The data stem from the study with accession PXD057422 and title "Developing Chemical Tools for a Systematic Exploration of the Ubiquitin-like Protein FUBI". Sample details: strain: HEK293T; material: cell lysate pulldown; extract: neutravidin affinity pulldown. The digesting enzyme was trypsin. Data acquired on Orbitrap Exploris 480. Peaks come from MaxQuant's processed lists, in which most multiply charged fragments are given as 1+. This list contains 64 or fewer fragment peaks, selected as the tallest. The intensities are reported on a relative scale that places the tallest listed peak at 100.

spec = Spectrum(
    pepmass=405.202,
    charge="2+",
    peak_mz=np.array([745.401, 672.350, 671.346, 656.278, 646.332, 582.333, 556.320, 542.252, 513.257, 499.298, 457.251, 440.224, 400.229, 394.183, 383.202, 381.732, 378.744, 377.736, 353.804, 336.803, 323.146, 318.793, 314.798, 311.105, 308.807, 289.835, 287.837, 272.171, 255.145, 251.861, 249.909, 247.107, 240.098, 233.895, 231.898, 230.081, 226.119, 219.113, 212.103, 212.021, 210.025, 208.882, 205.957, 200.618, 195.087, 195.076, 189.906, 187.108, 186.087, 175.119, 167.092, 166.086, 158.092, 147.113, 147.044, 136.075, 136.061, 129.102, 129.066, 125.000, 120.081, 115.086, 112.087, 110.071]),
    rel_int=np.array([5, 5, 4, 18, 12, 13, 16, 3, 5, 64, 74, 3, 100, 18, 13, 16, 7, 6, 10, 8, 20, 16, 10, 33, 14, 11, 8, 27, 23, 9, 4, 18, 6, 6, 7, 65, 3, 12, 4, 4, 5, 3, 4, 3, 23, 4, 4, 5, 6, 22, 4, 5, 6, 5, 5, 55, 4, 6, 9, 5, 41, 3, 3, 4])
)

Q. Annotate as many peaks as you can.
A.
175.119: y1 +R
400.229: y4 +PGA
200.618: y4²⁺
499.298: y5 +V
646.332: y6 +M[Oxidation]
311.105: b2 +YM[Oxidation]
158.092: y1-NH3
383.202: y4-NH3
582.333: y6-CH4SO
247.107: b2-CH4SO
226.119: int PGA
112.087: imm. R-NH3
136.075: imm. Y

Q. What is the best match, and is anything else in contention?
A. {"YM[Oxidation]VPGAR": "fairly confident, 95%"}

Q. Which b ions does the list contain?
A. b2.

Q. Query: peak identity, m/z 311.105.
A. The peak at m/z 311.105 belongs to b2, i.e. the first 2 residues (YM), charge 1+.

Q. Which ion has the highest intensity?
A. The m/z 400.229 peak is y4, meaning the last 4 residues (PGAR), charge 1+.

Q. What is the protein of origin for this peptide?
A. E3 ubiquitin-protein ligase HECTD1 (HECTD1, Q9ULT8), residues 1273 to 1279.